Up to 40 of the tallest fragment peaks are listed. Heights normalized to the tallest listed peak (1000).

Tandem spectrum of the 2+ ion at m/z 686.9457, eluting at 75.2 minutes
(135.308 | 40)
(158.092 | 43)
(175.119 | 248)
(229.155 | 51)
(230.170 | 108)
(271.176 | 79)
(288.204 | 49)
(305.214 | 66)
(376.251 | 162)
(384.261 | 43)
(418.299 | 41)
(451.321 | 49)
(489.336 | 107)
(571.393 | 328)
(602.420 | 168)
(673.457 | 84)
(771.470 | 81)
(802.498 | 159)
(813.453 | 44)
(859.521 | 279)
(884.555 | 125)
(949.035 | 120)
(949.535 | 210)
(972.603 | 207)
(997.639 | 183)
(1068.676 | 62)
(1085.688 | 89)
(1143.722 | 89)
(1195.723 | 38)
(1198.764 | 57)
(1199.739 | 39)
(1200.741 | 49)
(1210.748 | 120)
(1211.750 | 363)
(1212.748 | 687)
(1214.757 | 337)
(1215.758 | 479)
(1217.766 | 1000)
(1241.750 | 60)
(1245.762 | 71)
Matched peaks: y1 +R = 175.119, y2 +L = 288.204, y5 +GII = 571.393, y7 +AE = 771.470, y8 +L = 884.555, y9 +L = 997.639, b1 +[TMTpro]-A = 376.251, b2 +L = 489.336, b3 +L = 602.420, b4 +A = 673.457, b5 +E = 802.498, b6 +G = 859.521, b7 +I = 972.603, b8 +I = 1085.688, b9 +L = 1198.764, y1-NH3 = 158.092, y2-NH3 = 271.176, y3-NH3 = 384.261, intact tag = 305.214
Candidate: [TMTpro]-ALLAEGIILR
Confidence: high
Next best: none close
Calculated monoisotopic mass: 1371.8774 Da; Precursor mass error: -0.4 ppm; Matched intensity: 39%; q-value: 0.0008

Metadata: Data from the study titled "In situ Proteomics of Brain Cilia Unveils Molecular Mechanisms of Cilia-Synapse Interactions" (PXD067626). The analysed material came from Mus musculus. Experimental condition: extract: streptavidin-enriched biotinylated proteins; fraction: fraction 9. Enzyme used for proteolysis: trypsin. Fragmentation method: HCD.